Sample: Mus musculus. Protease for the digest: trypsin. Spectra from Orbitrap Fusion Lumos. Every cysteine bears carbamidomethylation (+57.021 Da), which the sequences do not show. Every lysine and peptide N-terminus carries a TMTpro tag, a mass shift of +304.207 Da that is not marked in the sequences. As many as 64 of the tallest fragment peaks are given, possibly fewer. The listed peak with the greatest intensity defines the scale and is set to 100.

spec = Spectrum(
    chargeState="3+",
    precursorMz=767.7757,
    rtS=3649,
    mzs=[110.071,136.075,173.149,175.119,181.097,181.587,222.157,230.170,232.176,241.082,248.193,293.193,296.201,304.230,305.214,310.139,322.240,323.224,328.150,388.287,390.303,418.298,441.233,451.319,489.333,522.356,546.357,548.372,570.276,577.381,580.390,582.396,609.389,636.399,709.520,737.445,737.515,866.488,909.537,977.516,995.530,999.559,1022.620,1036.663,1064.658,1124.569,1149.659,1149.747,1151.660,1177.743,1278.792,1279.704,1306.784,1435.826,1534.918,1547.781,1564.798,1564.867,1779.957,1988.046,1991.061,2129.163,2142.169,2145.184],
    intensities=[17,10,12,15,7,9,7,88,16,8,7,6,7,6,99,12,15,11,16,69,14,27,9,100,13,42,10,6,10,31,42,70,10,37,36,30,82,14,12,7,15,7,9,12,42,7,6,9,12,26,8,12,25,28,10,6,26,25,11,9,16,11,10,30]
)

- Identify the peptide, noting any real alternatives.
  KPTELEEETNAK
Confidence: 99%

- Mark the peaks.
  451.32 [y1 +K]; 522.36 [y2 +A]; 636.40 [y3 +N]; 737.45 [y4 +T]; 866.49 [y5 +E]; 995.53 [y6 +E]; 1124.57 [y7 +E]; 1564.80 [y11]; 737.52 [b1 +K]; 1064.66 [b4 +PTE]; 1177.74 [b5 +L]; 1306.78 [b6 +E]; 1435.83 [b7 +E]; 1564.87 [b8 +E]; 1779.96 [b10 +TN]; 977.52 [y6-18]; 1547.78 [y11-17]; 709.52 [a1]; 1036.66 [a4]; 1149.75 [a5]; 1278.79 [a6]; 310.14 [PTE-18 internal]; 328.15 [PTE internal]; 441.23 [PTEL internal]; 570.28 [PTELE internal]; 305.21 [tag ion]

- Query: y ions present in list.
  y1, y2, y3, y4, y5, y6, y7 and y11.

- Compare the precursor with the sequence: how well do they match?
  The error is +0.3 ppm, given a calculated m/z of 767.7755.